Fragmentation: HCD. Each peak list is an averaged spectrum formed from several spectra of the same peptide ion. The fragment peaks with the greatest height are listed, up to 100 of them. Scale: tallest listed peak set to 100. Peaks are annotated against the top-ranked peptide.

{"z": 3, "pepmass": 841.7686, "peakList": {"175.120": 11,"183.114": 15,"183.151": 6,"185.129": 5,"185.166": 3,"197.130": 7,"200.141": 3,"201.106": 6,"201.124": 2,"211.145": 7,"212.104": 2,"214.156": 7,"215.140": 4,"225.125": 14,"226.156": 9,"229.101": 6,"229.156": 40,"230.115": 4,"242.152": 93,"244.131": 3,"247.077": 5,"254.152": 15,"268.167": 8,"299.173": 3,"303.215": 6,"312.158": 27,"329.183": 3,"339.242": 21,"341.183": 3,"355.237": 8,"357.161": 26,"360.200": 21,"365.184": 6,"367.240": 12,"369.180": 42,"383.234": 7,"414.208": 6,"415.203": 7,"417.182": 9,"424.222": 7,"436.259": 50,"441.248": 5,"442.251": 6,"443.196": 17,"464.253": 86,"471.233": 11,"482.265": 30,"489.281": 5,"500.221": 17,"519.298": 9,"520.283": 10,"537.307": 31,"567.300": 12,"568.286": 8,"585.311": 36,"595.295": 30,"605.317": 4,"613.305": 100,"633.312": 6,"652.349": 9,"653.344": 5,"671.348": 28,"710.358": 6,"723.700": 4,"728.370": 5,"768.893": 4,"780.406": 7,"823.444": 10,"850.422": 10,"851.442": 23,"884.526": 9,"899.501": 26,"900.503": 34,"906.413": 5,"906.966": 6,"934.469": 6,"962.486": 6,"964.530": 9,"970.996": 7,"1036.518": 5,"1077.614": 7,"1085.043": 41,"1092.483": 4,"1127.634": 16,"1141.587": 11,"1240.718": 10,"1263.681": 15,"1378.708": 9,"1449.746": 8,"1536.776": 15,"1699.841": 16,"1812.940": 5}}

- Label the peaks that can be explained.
  175.120: y1+ +R
303.215: y2+ +K
489.281: y4+ +GE
652.349: y5+ +Y
780.406: y6+ +Q
851.442: y7+ +A
964.530: y8+ +I
1077.614: y9+ +L
1263.681: y11+ +GE
1378.708: y12+ +D
1449.746: y13+ +A
1536.776: y14+ +S
768.893: y14++
1699.841: y15+ +Y
850.422: y15++
1812.940: y16+ +I
906.966: y16++
970.996: y17++ +Q
1036.518: y18++ +M
1085.043: y19++ +P
723.700: y19+++
1141.587: y20++ +I
242.152: b2+ +LQ
355.237: b3+ +I
962.486: y17-NH3++
225.125: b2-NH3+
214.156: a2+
357.161: PMQ internal
633.312: PMQIY internal
653.344: y5+ isotope

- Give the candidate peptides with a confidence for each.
  1. LQIPMQIYSADGELIAQYGEKR	very high